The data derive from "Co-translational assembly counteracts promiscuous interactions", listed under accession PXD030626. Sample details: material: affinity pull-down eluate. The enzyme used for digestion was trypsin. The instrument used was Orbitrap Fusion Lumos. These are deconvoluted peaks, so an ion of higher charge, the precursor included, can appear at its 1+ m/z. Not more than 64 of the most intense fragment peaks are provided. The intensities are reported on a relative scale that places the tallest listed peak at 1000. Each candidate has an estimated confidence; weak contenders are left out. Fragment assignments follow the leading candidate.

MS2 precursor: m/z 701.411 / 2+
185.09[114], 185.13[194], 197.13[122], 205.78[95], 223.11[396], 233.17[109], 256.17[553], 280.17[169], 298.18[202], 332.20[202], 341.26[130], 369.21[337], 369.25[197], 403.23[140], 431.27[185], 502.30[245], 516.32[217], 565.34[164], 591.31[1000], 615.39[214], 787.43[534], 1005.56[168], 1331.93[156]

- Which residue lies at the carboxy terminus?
  F = phenylalanine.

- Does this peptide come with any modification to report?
  No, none to report.

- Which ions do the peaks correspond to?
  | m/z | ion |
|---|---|
| 185.09 | internal PS |
| 185.13 | b2 |
| 197.13 | internal VP |
| 223.11 | y2 |
| 256.17 | b3 |
| 280.17 | internal PSL-18 |
| 298.18 | internal PSL |
| 332.20 | internal AIF |
| 341.26 | a4 |
| 369.21 | internal PSLA |
| 369.25 | b4 |
| 431.27 | internal AIFV |
| 516.32 | b5 |
| 565.34 | internal PVPSLA |
| 591.31 | y6 |
| 615.39 | b6 |
| 787.43 | y8 |

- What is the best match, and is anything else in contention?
    ALAIFVPVPSLAGF	confident

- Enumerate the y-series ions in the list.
  y2, y6 and y8.

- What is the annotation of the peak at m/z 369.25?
  m/z 369.25 is b4: the first 4 residues (ALAI), charge 1+.

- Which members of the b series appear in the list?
  b2, b3, b4, b5 and b6.